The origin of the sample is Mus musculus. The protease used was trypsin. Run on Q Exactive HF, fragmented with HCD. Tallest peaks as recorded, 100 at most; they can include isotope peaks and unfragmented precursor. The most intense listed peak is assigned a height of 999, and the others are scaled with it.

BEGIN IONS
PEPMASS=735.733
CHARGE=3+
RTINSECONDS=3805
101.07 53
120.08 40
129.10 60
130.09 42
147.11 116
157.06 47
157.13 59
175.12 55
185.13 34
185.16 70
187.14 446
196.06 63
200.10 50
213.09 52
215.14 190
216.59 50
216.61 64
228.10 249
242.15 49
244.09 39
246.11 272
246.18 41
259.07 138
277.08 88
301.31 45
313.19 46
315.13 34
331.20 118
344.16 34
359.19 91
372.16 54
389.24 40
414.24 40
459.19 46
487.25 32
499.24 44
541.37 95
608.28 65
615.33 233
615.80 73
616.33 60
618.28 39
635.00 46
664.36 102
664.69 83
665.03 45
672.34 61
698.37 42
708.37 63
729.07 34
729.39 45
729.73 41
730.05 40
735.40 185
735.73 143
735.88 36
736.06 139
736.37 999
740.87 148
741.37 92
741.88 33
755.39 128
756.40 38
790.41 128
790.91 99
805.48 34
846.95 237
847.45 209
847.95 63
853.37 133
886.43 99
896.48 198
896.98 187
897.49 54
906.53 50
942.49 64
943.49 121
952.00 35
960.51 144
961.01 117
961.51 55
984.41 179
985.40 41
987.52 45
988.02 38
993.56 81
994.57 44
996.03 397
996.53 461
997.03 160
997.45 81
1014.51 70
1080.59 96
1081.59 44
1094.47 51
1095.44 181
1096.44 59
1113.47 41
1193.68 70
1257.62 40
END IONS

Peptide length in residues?
Length: 19 residues.

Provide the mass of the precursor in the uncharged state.
From (m/z − 1.00728) × 3 we get 2204.177 Da.

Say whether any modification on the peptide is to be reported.
No, there is none to report.

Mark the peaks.
101.07 -> imm Q | 175.12 -> y1 | 187.14 -> a2 | 215.14 -> b2 | 242.15 -> int VAA | 313.19 -> int IAQ | 414.24 -> b4 | 615.80 -> y10++ | 664.36 -> y17+++ | 664.69 -> y17+++ M+1 | 665.03 -> y17+++ M+2 | 672.34 -> y11++ | 708.37 -> y6 | 735.73 -> parent+++ | 736.06 -> parent+++ M+1 | 740.87 -> y12++ | 741.37 -> y12++ M+1 | 741.88 -> y12++ M+2 | 790.41 -> y13++ | 790.91 -> y13++ M+1 | 846.95 -> y14++ | 847.45 -> y14++ M+1 | 847.95 -> y14++ M+2 | 896.48 -> y15++ | 896.98 -> y15++ M+1 | 897.49 -> y15++ M+2 | 952.00 -> y16-NH3++ | 960.51 -> y16++ | 961.01 -> y16++ M+1 | 961.51 -> y16++ M+2 | 987.52 -> y17-NH3++ | 988.02 -> y17-NH3++ M+1 | 996.03 -> y17++ | 996.53 -> y17++ M+1 | 997.03 -> y17++ M+2

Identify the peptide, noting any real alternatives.
TIAQVLVHLHRNDYVAAER
Assignment confidence: very strong
Other possibilities: none